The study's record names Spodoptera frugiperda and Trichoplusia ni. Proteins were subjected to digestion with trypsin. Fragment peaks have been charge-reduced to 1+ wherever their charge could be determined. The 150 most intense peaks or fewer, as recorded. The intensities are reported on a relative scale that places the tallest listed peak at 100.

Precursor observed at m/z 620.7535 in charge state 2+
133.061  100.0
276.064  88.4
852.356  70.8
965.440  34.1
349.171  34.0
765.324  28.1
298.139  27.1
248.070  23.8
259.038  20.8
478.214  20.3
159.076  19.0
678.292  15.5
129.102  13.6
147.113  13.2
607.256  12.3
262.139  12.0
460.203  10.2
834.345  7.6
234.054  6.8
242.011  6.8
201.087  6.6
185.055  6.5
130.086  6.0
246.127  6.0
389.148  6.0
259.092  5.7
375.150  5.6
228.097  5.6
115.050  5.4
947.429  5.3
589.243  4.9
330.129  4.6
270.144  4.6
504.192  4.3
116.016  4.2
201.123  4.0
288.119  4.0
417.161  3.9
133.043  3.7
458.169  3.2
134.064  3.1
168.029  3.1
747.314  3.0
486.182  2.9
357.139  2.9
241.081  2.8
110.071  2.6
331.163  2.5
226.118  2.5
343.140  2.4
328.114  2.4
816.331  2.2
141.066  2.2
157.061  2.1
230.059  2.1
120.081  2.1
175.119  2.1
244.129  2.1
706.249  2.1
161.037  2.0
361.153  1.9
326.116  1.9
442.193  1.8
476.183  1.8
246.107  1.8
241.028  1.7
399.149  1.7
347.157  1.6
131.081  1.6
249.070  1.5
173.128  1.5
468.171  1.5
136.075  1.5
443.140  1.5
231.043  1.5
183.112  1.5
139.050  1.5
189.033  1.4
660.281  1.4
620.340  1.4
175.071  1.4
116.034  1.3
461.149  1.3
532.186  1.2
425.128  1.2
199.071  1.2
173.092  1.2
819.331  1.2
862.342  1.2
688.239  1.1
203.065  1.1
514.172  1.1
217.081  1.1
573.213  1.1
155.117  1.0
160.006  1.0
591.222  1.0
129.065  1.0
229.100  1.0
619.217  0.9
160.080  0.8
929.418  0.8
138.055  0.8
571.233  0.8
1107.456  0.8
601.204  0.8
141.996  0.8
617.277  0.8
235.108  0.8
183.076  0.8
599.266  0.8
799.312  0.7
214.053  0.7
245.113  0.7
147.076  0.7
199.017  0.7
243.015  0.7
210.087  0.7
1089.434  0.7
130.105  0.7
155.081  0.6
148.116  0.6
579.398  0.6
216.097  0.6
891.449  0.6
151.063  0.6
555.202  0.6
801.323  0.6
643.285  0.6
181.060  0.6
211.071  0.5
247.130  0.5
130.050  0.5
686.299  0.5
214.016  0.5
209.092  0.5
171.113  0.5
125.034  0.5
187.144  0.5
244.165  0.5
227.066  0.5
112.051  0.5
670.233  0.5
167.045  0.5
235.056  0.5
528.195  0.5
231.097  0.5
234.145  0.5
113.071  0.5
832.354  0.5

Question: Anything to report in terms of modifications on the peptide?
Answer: Yes. Present: carbamidomethylation on C2.

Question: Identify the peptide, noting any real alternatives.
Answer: DC[+57.0215]LSSAEESDK [99%]

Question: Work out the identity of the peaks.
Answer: y1-H2O (129.102) | y1-NH3 (130.086) | y1-H2O M+1 (130.105) | internal-SA-CO (131.081) | imm. C(cam) (133.043) | internal-SA-H2O (141.066) | internal-SS-CO (147.076) | y1 (147.113) | y1 M+1 (148.116) | internal-SS-H2O (157.061) | internal-SA (159.076) | internal-SA M+1 (160.080) | internal-AE-CO (173.092) | internal-LS-CO (173.128) | internal-SS (175.071) | internal-AE-H2O (183.076) | internal-LS-H2O (183.112) | internal-SD-H2O (185.055) | internal-ES-H2O (199.071) | internal-AE (201.087) | internal-LS (201.123) | internal-SD (203.065) | internal-ES (217.081) | internal-SSA-H2O (228.097) | internal-SSA-H2O M+1 (229.100) | internal-EE-CO (231.097) | internal-EE-H2O (241.081) | y2-H2O (244.129) | y2-NH3 (245.113) | internal-SSA (246.107) | a2 (248.070) | a2 M+1 (249.070) | internal-EE (259.092) | y2 (262.139) | b2 (276.064) | internal-SAE (288.119) | internal-AEE (330.129) | y3-H2O (331.163) | y3 (349.171) | a3 (361.153) | internal-SSAE (375.150) | b3 (389.148) | internal-SAEE (417.161) | b4-H2O (458.169) | y4-H2O (460.203) | internal-EESD (461.149) | b4 (476.183) | y4 (478.214) | y5-H2O (589.243) | y5 (607.256) | y6-H2O (660.281) | y6 (678.292) | y7-H2O (747.314) | y7 (765.324) | y8-H2O (834.345) | y8 (852.356) | y9-H2O (947.429) | y9 (965.440) | y10-H2O (1107.456)